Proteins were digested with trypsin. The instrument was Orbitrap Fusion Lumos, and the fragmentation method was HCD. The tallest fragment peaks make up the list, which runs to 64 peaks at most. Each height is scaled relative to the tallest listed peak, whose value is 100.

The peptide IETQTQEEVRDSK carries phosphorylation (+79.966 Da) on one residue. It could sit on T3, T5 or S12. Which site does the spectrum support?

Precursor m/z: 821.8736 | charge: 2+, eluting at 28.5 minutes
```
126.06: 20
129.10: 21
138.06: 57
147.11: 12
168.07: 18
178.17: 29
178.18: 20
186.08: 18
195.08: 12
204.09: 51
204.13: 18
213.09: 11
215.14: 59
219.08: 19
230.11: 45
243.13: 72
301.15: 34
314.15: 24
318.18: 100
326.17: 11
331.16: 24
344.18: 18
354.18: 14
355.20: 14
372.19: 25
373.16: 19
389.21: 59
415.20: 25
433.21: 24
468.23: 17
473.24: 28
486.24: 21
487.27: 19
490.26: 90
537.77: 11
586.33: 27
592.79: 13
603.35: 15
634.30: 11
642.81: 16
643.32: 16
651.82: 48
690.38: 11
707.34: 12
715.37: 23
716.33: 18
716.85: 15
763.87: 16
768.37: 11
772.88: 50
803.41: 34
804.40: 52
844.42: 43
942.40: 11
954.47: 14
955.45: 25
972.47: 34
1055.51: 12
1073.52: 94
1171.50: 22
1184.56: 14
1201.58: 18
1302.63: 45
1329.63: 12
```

When tested against y7 at 942.40 and b11 at 1329.63, the placement at S12 holds and the placement at T5 does not. ion(s): b3 at 344.18, y9 at 1171.50 and b11 at 1329.63 | fits: S12 | does not fit: T3. Answer: S12 (IETQTQEEVRDS(+79.97)K).

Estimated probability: 98%
Peaks accounted for: 1073.52 [y9-H3PO4], 243.13 [b2], 215.14 [a2], 772.88 [prec-H3PO4++], 651.82 [y11-H3PO4++], 1302.63 [y11-H3PO4], 844.42 [y7-H3PO4], 972.47 [y8-H3PO4], 586.33 [y5-H3PO4], 331.16 [y3-H3PO4], 715.37 [y6-H3PO4], 1171.50 [y9], 129.10 [y1-H2O], 487.27 [y4-H3PO4], 344.18 [b3], 1201.58 [y10-H3PO4], 147.11 [y1], 1329.63 [b11], 326.17 [b3-H2O], 942.40 [y7]